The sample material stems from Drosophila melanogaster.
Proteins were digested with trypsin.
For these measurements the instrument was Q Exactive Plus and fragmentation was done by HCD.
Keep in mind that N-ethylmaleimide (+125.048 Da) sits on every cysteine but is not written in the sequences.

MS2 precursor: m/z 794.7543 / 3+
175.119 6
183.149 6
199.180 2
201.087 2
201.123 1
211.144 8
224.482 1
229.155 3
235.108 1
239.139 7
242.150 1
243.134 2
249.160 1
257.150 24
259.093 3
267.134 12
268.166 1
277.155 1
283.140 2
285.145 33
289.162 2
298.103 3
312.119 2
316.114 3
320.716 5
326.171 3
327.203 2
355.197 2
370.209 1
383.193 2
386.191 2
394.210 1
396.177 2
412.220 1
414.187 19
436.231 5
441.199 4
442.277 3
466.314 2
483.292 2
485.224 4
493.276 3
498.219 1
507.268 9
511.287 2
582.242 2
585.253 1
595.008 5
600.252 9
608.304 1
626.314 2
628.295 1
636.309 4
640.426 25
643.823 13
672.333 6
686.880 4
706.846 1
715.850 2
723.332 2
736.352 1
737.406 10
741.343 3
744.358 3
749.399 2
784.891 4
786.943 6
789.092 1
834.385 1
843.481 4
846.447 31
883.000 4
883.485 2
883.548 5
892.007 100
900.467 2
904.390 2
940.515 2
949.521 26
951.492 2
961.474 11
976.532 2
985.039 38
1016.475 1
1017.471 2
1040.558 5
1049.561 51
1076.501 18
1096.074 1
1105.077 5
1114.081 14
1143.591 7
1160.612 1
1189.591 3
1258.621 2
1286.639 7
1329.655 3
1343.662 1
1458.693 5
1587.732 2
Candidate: (ac)-LEEADPLVTSLSSDKDPVLRR (75%)
Neutral mass: 2381.241 Da
Matched peaks: y1 175.119 | PL-CO internal 183.149 | EA internal 201.087 | VT internal 201.123 | PL internal 211.144 | a2 257.150 | EE internal 259.093 | b2-H2O 267.134 | b2 285.145 | EAD-H2O internal 298.103 | EAD internal 316.114 | y5++ 320.716 | DPL internal 326.171 | a3 386.191 | b3-H2O 396.177 | b3 414.187 | y7++ 442.277 | PVLR internal 466.314 | b4 485.224 | b5-H2O 582.242 | b5 600.252 | y5 640.426 | y12++ 686.880 | y13++ 737.406 | y14++ 786.943 | y15++ 843.481 | y16-H2O++ 883.000 | y7 883.548 | y16++ 892.007 | y17-H2O++ 940.515 | y17++ 949.521 | b18-NH3++ 961.474 | y18-NH3++ 976.532 | y18++ 985.039 | y19-H2O++ 1040.558 | y19++ 1049.561 | y20-H2O++ 1105.077 | y20++ 1114.081